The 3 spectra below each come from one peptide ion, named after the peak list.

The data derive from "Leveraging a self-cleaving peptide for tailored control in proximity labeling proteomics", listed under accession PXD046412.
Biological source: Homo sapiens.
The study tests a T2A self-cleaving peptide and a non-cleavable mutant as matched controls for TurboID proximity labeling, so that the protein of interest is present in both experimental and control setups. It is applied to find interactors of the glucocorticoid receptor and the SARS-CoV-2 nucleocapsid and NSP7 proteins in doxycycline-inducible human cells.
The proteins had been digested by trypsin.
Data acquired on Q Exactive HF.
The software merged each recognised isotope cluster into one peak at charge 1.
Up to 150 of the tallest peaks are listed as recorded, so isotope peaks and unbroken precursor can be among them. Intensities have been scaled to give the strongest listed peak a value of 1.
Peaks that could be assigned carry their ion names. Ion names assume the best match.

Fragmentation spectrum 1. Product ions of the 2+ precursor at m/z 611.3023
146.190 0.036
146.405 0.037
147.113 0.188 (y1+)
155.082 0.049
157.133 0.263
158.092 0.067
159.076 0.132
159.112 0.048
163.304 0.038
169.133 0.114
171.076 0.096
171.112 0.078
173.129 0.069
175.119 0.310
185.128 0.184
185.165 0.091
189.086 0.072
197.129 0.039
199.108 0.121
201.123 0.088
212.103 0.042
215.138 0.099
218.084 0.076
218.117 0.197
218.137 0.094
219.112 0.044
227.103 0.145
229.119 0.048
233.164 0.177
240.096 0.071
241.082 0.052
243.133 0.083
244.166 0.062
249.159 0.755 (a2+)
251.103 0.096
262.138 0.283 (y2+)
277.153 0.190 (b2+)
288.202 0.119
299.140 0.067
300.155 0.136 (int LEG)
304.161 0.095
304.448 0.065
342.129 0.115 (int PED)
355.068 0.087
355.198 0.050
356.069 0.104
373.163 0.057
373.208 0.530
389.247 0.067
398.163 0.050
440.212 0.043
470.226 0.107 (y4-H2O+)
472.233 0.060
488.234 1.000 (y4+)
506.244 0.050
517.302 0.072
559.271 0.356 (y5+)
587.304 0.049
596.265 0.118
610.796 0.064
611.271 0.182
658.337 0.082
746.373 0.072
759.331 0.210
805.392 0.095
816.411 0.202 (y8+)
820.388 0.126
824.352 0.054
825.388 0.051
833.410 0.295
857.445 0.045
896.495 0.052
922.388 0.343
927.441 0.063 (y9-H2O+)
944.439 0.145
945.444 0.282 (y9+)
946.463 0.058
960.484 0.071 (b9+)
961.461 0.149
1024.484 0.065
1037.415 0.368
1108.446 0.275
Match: YLEGSIAPEDK - 99%

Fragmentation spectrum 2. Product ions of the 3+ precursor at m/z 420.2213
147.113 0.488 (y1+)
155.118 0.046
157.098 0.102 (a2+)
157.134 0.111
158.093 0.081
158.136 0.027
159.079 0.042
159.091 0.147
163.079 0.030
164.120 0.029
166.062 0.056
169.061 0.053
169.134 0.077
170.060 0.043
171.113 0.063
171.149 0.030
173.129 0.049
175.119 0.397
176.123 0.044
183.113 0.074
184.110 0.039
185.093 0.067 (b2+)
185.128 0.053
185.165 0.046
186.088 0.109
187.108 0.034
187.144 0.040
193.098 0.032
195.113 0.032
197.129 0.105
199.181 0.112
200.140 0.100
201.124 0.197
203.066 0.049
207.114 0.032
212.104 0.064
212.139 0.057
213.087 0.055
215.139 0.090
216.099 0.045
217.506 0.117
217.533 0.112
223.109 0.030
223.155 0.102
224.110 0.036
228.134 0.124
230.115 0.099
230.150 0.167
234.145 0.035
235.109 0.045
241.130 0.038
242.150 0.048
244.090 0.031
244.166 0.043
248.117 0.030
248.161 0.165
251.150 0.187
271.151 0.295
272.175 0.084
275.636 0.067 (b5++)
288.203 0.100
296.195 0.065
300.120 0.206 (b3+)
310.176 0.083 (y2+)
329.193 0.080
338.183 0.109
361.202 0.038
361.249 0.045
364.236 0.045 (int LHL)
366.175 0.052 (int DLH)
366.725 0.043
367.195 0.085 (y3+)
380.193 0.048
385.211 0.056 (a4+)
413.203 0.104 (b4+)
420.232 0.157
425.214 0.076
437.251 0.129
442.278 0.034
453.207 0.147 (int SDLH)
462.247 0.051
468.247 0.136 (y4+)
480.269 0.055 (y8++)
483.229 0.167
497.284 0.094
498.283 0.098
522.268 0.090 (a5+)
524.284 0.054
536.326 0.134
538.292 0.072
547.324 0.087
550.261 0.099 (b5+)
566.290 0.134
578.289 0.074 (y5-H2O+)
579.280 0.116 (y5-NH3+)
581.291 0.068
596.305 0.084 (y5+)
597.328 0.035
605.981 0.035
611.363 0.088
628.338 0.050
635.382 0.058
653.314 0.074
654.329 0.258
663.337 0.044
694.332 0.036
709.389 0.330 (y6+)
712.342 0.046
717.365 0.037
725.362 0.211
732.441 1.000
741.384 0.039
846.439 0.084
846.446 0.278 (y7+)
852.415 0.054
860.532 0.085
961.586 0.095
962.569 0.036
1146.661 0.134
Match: PSDLHLQTGYK - 90%

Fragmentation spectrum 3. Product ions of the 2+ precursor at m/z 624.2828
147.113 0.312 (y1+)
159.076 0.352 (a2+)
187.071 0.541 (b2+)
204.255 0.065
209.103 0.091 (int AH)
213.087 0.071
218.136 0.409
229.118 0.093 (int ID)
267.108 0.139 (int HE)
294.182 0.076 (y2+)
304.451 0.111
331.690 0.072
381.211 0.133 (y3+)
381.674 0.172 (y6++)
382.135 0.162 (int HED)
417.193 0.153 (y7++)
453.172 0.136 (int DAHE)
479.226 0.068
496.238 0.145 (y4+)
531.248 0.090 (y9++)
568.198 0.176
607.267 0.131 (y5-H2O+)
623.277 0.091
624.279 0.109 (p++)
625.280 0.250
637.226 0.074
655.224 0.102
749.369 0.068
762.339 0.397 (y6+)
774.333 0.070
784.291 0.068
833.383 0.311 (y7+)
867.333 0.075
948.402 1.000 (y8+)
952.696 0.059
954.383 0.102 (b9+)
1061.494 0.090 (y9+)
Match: GEIDAHEDSFK - 99%